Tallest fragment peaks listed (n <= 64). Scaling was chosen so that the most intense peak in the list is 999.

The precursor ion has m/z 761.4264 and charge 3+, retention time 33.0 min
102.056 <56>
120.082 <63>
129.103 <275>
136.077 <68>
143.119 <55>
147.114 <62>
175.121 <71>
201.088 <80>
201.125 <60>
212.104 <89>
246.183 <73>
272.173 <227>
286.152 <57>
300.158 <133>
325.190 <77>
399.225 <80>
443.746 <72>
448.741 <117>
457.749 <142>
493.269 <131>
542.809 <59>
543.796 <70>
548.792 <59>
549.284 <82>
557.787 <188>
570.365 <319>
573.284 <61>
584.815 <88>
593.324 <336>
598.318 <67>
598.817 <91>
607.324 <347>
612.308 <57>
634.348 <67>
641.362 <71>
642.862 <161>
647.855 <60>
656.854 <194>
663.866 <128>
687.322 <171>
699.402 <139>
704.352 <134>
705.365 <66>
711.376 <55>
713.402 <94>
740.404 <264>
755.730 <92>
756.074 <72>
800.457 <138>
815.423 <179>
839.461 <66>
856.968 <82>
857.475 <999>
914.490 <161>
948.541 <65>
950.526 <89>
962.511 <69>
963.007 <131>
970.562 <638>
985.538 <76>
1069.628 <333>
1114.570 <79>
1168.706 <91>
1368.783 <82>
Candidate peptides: {"ERWTNKVAEVVLGTEPNIVK": "99%"}
Chemical formula: C102H168N28O31 | Mass error: +6.3 ppm | Backbone bonds with an ion: 16 of 19 | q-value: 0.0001 | From protein: CO-methylating acetyl-CoA synthase corrinoid iron-sulfur protein small subunit /acetyl-CoA decarbonylase/synthase delta subunit (SAMN02745219_00977, A0A1M6DMW6) | Neutral mass: 2281.257 Da | Order not fixed by the main ion series: E1-R2, W3-T4, P16-N17
Peak annotations: 857.475 = y(8); 970.562 = y(9); 607.324 = b(10)^2; 1069.628 = y(10); 570.365 = y(5); 129.103 = y(1)-18; 656.854 = b(11)^2; 557.787 = b(9)^2; 815.423 = b(6); 687.322 = b(5); 914.490 = b(7); 457.749 = b(7)^2; 699.402 = y(6); 800.457 = y(7); 300.158 = int(VAE); 963.007 = b(17)^2 M+1; 493.269 = b(8)^2; 448.741 = b(7)-18^2; 713.402 = b(12)^2; 598.817 = b(10)-17^2; 1168.706 = y(11); 212.104 = int(PN); 856.968 = b(15)^2; 549.284 = b(9)-17^2; 1368.783 = y(13); 201.088 = int(AE); 399.225 = int(VAEV); 1114.570 = b(9); 325.190 = int(PNI); 985.538 = b(8); 246.183 = y(2); 962.511 = b(17)^2; 598.318 = b(10)-18^2; 839.461 = y(8)-18; 147.114 = y(1); 573.284 = b(4); 647.855 = b(11)-18^2; 548.792 = b(9)-18^2; 286.152 = b(2); 102.056 = a(1)

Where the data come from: The sample originates from Desulfofundulus sp. TPOSR. Sample details: strain: TPOSR (DSM 110707); genome: GCF_011393055.1; material: cells; treatment: lactate (20 mM) as electron donor; time: mid-exponential phase. For digestion, trypsin was used. Instrument: Orbitrap Exploris 480, HCD.